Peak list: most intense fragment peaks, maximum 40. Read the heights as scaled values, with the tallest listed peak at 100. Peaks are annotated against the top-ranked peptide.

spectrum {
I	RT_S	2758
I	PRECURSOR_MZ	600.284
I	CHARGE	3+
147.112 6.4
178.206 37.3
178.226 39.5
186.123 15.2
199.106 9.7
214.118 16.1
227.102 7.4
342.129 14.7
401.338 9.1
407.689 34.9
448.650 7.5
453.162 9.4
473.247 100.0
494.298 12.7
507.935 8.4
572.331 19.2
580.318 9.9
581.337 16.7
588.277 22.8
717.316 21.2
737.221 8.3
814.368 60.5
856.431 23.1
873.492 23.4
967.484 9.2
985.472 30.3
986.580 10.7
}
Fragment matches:
- 473.247: y4
- 588.277: y5 +D
- 717.316: y6 +E
- 814.368: y7 +P
- 407.689: y7++
- 580.318: b4
- 856.431: b6 +FE
- 985.472: b7 +E
- 199.106: int(EP-CO)
- 227.102: int(EP)
- 342.129: int(PED)
Candidate: HSK(+114.04)LFEEPEDPSNR
How sure: 0.90
Modifications: a diglycine remnant of ubiquitin on K3
Formula: C76H115N23O28
Calculated mass: 1797.8282 Da
Share of listed intensity explained: 57%
Cleavages seen: 6 of 13
Precursor neutral mass: 1797.830 Da
Order not fixed by the main ion series: H1-L4, F5-E6, P11-R14

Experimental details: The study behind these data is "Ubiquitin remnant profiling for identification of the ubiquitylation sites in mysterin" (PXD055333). The sample derives from Homo sapiens. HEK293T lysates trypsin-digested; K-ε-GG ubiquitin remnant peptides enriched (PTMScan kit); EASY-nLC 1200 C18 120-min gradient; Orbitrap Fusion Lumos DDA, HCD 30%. Recorded for this sample: strain: HEK293T; material: cells; genotype: mysterin RING finger mutant (H4014N) overexpression; extract: K-ε-GG ubiquitin remnant peptide enrichment. The digesting enzyme was trypsin. The instrument in this experiment was Orbitrap Fusion Lumos; ions were fragmented by HCD.